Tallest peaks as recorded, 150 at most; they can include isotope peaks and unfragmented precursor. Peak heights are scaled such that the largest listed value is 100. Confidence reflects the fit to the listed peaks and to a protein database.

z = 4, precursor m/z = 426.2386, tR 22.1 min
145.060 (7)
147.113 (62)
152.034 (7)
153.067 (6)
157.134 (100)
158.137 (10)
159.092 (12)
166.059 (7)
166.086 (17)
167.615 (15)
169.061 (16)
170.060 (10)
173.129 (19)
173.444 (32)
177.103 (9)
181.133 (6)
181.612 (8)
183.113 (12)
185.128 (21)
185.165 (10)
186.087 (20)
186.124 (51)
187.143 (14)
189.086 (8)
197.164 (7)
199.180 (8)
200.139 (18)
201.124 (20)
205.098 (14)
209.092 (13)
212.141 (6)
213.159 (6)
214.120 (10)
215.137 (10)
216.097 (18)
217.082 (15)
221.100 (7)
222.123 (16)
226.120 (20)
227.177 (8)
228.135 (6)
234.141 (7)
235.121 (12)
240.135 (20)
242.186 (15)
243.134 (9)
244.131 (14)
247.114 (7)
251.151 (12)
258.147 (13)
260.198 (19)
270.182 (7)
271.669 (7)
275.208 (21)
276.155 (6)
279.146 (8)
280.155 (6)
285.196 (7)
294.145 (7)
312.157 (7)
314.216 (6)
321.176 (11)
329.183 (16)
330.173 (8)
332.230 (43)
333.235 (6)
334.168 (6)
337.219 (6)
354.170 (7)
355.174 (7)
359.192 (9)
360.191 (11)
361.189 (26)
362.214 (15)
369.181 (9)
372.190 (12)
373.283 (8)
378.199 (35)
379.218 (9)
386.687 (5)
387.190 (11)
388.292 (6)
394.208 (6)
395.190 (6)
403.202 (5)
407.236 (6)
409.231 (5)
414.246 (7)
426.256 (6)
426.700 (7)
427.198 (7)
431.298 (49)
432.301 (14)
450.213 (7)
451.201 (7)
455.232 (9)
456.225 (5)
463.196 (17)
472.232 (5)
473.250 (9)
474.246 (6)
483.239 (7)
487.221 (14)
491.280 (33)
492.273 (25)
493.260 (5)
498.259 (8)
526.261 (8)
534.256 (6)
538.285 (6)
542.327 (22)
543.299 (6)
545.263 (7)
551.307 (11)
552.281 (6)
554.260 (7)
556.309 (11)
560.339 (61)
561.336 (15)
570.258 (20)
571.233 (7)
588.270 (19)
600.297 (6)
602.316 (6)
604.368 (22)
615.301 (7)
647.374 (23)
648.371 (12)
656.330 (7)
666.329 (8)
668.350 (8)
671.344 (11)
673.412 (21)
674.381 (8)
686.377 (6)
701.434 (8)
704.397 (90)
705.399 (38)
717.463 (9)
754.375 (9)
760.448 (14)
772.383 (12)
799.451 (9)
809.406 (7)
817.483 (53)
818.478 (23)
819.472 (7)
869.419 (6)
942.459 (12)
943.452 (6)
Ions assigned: 147.113 y_1 +K; 275.208 y_2 +K; 332.230 y_3 +G; 431.298 y_4 +V; 560.339 y_5 +E; 337.219 y_6++ +I; 760.448 y_7 +S; 817.483 y_8 +G; 185.128 b_2 +AI; 556.309 b_5 +DKQ; 671.344 b_6 +D; 772.383 b_7 +T; 542.327 y_5-H2O; 271.669 y_5-H2O++; 754.375 b_7-H2O; 157.134 a_2; 240.135 int(IGS-H2O); 258.147 int(IGS); 359.192 int(TIGS); 372.190 int(DKQ); 387.190 int(DTIG); 158.137 a_2 13C; 333.235 y_3 13C; 432.301 y_4 13C
Best match: AIDKQDTIGSIEVGKK - 0.99
Calculated monoisotopic mass: 1700.9309 Da
Explained intensity: 29%
Protein: Imidazolonepropionase (hutI, Q8RFG1)
Protein's organism: Fusobacterium nucleatum
Residues the ladder does not order: A1-I2, D3-Q5

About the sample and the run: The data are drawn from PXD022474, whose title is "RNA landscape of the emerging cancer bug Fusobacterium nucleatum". Organism of origin: Fusobacterium nucleatum subsp. nucleatum ATCC 23726. Conditions of this sample: strain: ATCC 23726. Cleavage enzyme: trypsin. Instrument: Orbitrap Fusion, HCD.